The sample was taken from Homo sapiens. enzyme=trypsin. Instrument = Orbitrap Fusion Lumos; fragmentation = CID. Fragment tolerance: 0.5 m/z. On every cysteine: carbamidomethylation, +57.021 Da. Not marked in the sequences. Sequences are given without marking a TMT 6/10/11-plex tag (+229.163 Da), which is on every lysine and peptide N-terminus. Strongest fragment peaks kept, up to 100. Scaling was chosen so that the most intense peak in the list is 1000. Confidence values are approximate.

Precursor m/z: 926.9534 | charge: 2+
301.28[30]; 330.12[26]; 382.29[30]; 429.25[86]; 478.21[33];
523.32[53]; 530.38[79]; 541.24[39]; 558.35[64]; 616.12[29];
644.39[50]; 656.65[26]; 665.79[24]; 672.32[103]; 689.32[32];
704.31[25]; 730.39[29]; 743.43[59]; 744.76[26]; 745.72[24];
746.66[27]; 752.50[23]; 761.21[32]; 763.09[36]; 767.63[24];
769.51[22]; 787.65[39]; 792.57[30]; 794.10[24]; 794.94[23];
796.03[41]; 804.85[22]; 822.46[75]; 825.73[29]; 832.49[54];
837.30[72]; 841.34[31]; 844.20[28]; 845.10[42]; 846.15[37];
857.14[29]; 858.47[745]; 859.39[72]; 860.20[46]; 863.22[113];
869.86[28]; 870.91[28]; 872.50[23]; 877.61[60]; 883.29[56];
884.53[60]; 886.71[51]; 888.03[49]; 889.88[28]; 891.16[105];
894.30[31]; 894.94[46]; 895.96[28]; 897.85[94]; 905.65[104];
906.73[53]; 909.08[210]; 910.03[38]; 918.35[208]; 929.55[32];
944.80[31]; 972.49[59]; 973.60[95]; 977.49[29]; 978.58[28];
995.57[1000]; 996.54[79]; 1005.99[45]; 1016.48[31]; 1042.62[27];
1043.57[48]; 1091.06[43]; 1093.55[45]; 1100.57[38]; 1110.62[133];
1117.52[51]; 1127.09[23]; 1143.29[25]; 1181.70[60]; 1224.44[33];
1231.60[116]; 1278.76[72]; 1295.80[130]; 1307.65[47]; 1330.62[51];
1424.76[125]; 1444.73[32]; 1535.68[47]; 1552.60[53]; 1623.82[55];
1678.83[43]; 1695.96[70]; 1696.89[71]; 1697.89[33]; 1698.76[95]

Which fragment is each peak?
b(1) 301.28 | b(2) 429.25 | y(4) 523.32 | a(3) 530.38 | b(3)-NH3 541.24 | b(3) 558.35 | a(4) 644.39 | b(4) 672.32 | b(5) 743.43 | b(6)-NH3 841.34 | b(6) 858.47 | b(6) 13C 859.39 | b(7) 929.55 | y(9)-H2O 977.49 | y(9) 995.57 | y(9) 13C 996.54 | b(8) 1016.48 | y(10)-NH3 1093.55 | b(9)-NH3 1100.57 | y(10) 1110.62 | b(9) 1117.52 | y(11) 1181.70 | b(10) 1231.60 | y(12) 1295.80 | b(11) 1330.62 | y(13) 1424.76 | b(12) 1444.73 | y(14)-NH3 1535.68 | y(14) 1552.60 | b(14) 1678.83

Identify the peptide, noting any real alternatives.
AQENADASTNVNFSR (near certain)

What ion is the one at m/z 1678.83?
The peak at m/z 1678.83 comes from b(14), that is, the first 14 residues (AQENADASTNVNFS), charge 1+.

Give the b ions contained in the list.
b1, b2, b3, b4, b5, b6, b7, b8, b9, b10, b11, b12 and b14.